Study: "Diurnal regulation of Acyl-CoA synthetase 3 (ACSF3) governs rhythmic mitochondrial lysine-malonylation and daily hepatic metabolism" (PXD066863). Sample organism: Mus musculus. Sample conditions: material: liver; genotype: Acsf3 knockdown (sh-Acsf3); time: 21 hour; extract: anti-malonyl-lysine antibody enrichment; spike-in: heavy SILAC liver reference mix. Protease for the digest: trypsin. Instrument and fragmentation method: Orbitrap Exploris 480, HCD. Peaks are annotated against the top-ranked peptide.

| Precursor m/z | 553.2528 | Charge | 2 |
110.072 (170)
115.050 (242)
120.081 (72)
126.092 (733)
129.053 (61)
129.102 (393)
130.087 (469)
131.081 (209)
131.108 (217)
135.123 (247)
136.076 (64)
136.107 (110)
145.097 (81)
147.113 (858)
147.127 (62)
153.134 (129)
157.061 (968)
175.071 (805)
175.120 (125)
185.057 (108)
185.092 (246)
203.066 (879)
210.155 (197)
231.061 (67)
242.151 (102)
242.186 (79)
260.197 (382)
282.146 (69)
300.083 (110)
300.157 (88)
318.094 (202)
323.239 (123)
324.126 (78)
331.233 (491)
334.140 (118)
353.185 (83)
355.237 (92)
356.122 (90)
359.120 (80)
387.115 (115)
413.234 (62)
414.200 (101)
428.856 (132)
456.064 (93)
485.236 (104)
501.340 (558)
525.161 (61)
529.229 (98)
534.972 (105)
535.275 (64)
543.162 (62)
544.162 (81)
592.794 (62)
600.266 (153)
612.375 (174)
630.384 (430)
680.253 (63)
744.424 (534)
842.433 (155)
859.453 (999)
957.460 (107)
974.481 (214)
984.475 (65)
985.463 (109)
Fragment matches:
y1+: 147.113
y2+: 260.197
y3+: 331.233
b2+: 203.066
b3+: 318.094
y1-H2O+: 129.102
y1-NH3+: 130.087
y2-H2O+: 242.186
b2-H2O+: 185.057
b3-H2O+: 300.083
a2+: 175.071
internal DNE: 359.120
ID: SDDNEK(mal)ALK
Conf.: secure
Mods: malonylation on K6
Theoretical neutral mass: 1104.4935 Da
Mass error: -2.2 ppm
Matched intensity: 34%
Cleavages seen: 5 of 8
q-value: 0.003
Organism: Mus musculus
Observed mass: 1104.491 Da